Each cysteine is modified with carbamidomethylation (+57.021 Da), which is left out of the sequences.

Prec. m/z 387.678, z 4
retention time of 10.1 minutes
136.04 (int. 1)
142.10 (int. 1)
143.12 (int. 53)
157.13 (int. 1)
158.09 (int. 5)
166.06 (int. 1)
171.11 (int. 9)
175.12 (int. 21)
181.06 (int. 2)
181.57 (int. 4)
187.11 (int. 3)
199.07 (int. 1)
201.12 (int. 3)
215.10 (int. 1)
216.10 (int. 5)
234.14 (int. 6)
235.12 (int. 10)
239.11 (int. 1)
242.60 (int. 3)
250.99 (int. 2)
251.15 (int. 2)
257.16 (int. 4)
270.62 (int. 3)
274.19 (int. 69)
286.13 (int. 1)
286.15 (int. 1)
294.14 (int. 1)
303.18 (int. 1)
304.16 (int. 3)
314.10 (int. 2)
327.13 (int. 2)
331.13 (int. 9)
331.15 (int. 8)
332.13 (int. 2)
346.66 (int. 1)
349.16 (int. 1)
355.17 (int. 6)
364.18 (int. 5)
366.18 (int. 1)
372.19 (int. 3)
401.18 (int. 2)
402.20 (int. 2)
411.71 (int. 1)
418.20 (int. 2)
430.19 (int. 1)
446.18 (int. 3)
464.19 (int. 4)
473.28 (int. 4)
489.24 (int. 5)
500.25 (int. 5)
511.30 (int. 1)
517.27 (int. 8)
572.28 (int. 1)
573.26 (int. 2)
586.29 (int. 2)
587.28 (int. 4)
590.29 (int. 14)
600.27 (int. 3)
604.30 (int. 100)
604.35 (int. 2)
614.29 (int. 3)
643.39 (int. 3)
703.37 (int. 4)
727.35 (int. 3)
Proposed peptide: HPNDEDIHTANER 0.99
Elemental formula: C62H94N22O25 | Intensity explained: 24% | Backbone bonds with an ion: 9 of 12 | Organism: Saccharomyces cerevisiae
Fragment ions:
136.04 (int. 1) <?>
142.10 (int. 1) <?>
143.12 (int. 53) <?>
157.13 (int. 1) <?>
158.09 (int. 5) <y1-NH3>
166.06 (int. 1) <?>
171.11 (int. 9) <?>
175.12 (int. 21) <y1>
181.06 (int. 2) <?>
181.57 (int. 4) <?>
187.11 (int. 3) <?>
199.07 (int. 1) <?>
201.12 (int. 3) <?>
215.10 (int. 1) <?>
216.10 (int. 5) <?>
234.14 (int. 6) <?>
235.12 (int. 10) <b2>
239.11 (int. 1) <?>
242.60 (int. 3) <?>
250.99 (int. 2) <?>
251.15 (int. 2) <?>
257.16 (int. 4) <?>
270.62 (int. 3) <?>
274.19 (int. 69) <?>
286.13 (int. 1) <?>
286.15 (int. 1) <y2-H2O>
294.14 (int. 1) <?>
303.18 (int. 1) <?>
304.16 (int. 3) <y2>
314.10 (int. 2) <?>
327.13 (int. 2) <PND internal>
331.13 (int. 9) <?>
331.15 (int. 8) <b3-H2O>
332.13 (int. 2) <b3-NH3>
346.66 (int. 1) <?>
349.16 (int. 1) <b3>
355.17 (int. 6) <y6-H2O^2+>
364.18 (int. 5) <y6^2+>
366.18 (int. 1) <DIH internal>
372.19 (int. 3) <?>
401.18 (int. 2) <y3-NH3>
402.20 (int. 2) <?>
411.71 (int. 1) <y7-H2O^2+>
418.20 (int. 2) <y3>
430.19 (int. 1) <?>
446.18 (int. 3) <b4-H2O>
464.19 (int. 4) <b4>
473.28 (int. 4) <?>
489.24 (int. 5) <y4>
500.25 (int. 5) <?>
511.30 (int. 1) <?>
517.27 (int. 8) <?>
572.28 (int. 1) <y5-H2O>
573.26 (int. 2) <y5-NH3>
586.29 (int. 2) <?>
587.28 (int. 4) <?>
590.29 (int. 14) <y5>
600.27 (int. 3) <y10^2+>
604.30 (int. 100) <?>
604.35 (int. 2) <?>
614.29 (int. 3) <?>
643.39 (int. 3) <?>
703.37 (int. 4) <?>
727.35 (int. 3) <y6>

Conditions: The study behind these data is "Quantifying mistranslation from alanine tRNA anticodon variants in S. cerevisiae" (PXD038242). Sample origin: Saccharomyces cerevisiae. Bead-beating lysis, reduction/alkylation, LysC digestion (or Sulfo-NHS acetylation plus trypsin for Lys variants), C18 stage-tip desalting; C18 nanoLC 95-min gradient, Orbitrap Eclipse data-dependent HCD MS/MS. Sample details: material: cells; medium: medium lacking leucine and uracil. Digestion enzyme: trypsin. The measurements used Orbitrap Eclipse as the mass spectrometer and HCD for fragmentation.